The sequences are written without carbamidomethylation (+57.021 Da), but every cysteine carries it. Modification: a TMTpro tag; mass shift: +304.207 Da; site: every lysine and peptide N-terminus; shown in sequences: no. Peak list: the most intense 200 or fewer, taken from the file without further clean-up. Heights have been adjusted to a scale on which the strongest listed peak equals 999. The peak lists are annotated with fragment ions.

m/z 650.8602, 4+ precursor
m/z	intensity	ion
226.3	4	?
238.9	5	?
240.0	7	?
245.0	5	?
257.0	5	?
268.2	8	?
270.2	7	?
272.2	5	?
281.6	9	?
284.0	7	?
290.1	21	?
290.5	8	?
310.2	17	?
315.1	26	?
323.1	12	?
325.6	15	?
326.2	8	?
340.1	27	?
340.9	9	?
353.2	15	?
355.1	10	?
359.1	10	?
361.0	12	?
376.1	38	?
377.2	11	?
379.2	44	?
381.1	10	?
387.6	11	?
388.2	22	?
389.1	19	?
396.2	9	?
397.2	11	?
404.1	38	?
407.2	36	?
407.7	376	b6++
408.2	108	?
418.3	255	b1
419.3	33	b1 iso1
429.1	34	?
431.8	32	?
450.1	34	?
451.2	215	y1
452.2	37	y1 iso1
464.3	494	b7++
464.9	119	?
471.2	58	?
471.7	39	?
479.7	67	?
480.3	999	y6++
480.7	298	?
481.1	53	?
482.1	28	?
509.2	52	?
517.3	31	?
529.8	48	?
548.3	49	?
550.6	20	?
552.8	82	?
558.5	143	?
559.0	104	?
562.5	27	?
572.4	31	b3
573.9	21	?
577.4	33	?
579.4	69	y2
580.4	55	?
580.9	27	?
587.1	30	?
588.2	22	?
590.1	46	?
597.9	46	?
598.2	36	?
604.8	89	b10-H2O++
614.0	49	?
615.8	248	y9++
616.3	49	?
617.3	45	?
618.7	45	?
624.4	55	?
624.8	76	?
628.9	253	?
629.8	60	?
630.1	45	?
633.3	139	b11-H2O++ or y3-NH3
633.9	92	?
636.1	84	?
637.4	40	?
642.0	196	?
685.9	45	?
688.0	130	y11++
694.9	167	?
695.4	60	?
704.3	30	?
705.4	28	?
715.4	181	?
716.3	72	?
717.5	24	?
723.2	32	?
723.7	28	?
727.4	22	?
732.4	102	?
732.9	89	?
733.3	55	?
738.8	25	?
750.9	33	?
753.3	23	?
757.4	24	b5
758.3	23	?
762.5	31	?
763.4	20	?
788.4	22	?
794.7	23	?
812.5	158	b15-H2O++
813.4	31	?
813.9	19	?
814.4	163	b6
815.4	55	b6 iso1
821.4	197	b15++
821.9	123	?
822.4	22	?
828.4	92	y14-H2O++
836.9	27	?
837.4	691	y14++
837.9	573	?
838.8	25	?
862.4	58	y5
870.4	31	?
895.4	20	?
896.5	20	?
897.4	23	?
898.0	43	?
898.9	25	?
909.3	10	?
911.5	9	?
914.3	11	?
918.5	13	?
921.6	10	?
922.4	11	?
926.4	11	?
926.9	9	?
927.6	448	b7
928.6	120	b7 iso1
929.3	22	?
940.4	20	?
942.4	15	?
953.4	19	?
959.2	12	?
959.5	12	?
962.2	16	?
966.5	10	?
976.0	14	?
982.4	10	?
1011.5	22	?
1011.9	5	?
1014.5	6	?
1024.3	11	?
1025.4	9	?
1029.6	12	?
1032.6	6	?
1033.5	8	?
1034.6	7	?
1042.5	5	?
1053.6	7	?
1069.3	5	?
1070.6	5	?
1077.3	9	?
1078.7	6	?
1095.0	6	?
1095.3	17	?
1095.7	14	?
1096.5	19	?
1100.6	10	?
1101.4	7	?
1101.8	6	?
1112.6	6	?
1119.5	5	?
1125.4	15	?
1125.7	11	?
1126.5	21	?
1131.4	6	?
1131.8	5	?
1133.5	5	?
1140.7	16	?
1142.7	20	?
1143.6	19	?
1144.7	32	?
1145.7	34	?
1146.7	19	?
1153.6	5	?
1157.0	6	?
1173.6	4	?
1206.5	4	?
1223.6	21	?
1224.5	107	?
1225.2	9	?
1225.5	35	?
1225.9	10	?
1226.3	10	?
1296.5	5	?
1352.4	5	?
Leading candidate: IPGGQGLPTTGSGDVPPDAQK (prob. 99%)
Modifications: only the fixed ones; Formula: C101[13C]14H188N26[15N]4O37; Mass error: +0.5 ppm; Bonds covered: 11 of 20; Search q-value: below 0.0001; Residues the ladder does not order: P2-G3, G4-Q5, P8-T10, G11-S12, G13-V15, P17-A19

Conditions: This one is from Streptomyces formicae. Sample conditions: material: whole-cell biomass; medium: SFM agar; time: 5 days growth. The protease here was trypsin. Acquired on Orbitrap Eclipse with CID. The fragment scans are low resolution (about ±0.5 m/z).